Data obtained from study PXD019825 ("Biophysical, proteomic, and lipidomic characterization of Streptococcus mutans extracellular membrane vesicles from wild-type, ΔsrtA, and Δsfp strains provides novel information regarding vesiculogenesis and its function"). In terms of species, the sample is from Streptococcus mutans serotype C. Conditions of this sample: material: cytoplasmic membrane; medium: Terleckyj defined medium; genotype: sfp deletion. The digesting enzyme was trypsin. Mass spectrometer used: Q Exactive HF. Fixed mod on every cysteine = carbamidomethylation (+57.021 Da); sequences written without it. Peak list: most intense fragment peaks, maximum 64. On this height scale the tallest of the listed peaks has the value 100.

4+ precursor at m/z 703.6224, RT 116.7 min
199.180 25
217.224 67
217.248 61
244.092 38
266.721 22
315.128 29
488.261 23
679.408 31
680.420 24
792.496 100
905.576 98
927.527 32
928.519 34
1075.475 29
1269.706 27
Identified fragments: y6+ at 679.408, y7+ at 792.496, y8+ at 905.576, internal ADQ at 315.128
Peptide call: LADQAYDFVRDAAANDAVILFVGTKK
Probability correct: 0.60
Alternatives: none found